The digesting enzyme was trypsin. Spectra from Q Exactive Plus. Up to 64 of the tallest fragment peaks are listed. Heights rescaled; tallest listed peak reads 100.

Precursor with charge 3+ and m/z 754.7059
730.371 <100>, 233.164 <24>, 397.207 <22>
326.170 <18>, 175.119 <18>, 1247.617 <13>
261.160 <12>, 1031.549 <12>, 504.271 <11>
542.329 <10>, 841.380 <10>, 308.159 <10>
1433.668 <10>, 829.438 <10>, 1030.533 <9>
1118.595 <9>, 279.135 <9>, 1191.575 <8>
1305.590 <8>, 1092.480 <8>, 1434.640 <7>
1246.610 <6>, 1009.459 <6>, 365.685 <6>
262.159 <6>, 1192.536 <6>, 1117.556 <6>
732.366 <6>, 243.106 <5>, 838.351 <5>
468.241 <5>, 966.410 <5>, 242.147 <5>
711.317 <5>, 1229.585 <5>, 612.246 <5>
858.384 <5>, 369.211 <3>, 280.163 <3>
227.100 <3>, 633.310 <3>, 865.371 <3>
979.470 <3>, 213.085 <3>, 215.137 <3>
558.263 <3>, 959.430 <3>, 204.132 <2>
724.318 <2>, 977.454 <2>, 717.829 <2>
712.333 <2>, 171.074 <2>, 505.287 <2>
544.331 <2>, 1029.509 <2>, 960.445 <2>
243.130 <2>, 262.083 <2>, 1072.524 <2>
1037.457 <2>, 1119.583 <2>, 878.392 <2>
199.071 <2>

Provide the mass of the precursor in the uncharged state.
The m/z less the proton mass (1.00728), all multiplied by 3, is 2261.096 Da.

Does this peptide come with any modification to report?
Yes. Reportable: cyclisation to pyroglutamate on the N-terminus.

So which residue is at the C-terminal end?
It is arginine (R).

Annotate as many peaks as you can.
y1+ (175.12), y4+ (504.27), y5+ (633.31), y6+ (730.37), y6++ (365.69), y7+ (829.44), b2+ (213.09), b3+ (326.17), b4+ (397.21), b5+ (468.24), b9+ (878.39), b10+ (977.45), b11+ (1092.48), b12+ (1191.58), b13+ (1305.59), b14+ (1433.67), b3-H2O+ (308.16), b8-NH3+ (724.32), b10-NH3+ (960.45), a4+ (369.21), TL internal (215.14), PE internal (227.10), NQ internal (243.11)

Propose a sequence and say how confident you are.
(pyro)-QTLAATDGHVDVNQVPETLDR
Chance of being right: 99%
Competing matches: none in contention

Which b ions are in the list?
b2, b3, b4, b5, b9, b10, b11, b12, b13 and b14.

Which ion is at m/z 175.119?
The signal at m/z 175.119 corresponds to y1+, namely the last residue (R), charge 1+.

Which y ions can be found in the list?
y1, y4, y5, y6 and y7.

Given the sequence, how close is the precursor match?
Theory gives m/z 754.7047; the error is then +1.5 ppm.